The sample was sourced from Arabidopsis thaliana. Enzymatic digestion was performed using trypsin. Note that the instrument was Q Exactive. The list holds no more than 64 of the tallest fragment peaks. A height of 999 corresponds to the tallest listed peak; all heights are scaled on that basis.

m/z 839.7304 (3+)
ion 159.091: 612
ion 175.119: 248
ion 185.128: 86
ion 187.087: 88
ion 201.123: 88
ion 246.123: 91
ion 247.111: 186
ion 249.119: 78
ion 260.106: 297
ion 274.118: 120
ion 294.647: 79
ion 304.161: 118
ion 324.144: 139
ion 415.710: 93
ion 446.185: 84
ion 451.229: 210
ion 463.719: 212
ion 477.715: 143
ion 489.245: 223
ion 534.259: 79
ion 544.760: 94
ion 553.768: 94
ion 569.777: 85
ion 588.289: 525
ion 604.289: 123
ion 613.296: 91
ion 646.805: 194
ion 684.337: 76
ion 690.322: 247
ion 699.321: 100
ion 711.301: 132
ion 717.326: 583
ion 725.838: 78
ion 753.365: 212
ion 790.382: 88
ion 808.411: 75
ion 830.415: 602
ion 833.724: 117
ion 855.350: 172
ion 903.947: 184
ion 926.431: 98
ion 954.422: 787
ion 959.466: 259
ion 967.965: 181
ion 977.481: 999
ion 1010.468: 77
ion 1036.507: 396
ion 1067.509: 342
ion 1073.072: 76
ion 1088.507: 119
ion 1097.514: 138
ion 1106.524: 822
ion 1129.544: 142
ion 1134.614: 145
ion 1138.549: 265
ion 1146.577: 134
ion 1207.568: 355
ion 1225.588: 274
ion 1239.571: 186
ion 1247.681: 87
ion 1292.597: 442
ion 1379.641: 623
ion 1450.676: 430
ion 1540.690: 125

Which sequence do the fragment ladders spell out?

The precursor sits at m/z 839.7304 with charge 3+, so the neutral mass is 2516.169 Da.

y-ion series, C-terminus onward, starting at 19.018 (water plus a proton):
y1 175.119: +156.101 = R
y2 304.161: +129.042 = E
y3 451.229: +147.068 = F
y4 588.289: +137.060 = H
y5 717.326: +129.037 = E
y6 830.415: +113.089 = L/I
y7 977.481: +147.066 = F
y8 1106.524: +129.043 = E
y9 1292.597: +186.073 = W
y10 1379.641: +87.044 = S
y11 1450.676: +71.035 = A
Step from the last y ion to MH+: 1066.50 = a stretch that the mass alone does not identify

Series: b; read from: N-terminus; start: a proton (1.007):
b2 260.106: +259.099 = a gap that could be C + R, or M + Q
b3 446.185: +186.079 = W
b5 711.301: +265.116 = a gap that could be H + Q
b7 855.350: +144.049 = a gap that could be G + S
b8 954.422: +99.072 = V
b9 1067.509: +113.087 = L/I
b10 1138.549: +71.040 = A
b11 1225.588: +87.039 = S
b13 1540.690: +315.102 = a gap that could be E + W

The steps fix {259.099}W{265.116}{144.049}VLASWEFLEHFER, where a mass stands for residues that they leave open. Any L could be I.

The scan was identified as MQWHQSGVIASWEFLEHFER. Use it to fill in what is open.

- MQ: calculated 259.099, observed 259.099
- HQ: calculated 265.117, observed 265.116
- SG: calculated 144.053, observed 144.049
Whole peptide: calculated 2516.170 Da, measured 2516.169.

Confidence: very strong, 99%
Labelled peaks:
175.12,y1
304.16,y2
451.23,y3
588.29,y4
294.65,y4 2+
717.33,y5
830.42,y6
415.71,y6 2+
977.48,y7
489.25,y7 2+
1106.52,y8
553.77,y8 2+
1292.60,y9
646.81,y9 2+
1379.64,y10
690.32,y10 2+
1450.68,y11
725.84,y11 2+
903.95,y15 2+
967.97,y16 2+
1036.51,y17 2+
1129.54,y18 2+
753.37,y18 3+
260.11,b2
446.19,b3
711.30,b5
855.35,b7
954.42,b8
477.72,b8 2+
1067.51,b9
534.26,b9 2+
1138.55,b10
569.78,b10 2+
1225.59,b11
613.30,b11 2+
1540.69,b13
699.32,y5-H2O
959.47,y7-H2O
1088.51,y8-H2O
544.76,y8-H2O 2+
1207.57,b11-H2O
604.29,b11-H2O 2+
926.43,a8
833.72,precursor-H2O 3+
185.13,int(IA)
246.12,int(SW-CO)
274.12,int(SW)
324.14,int(WH)
159.09,imm. W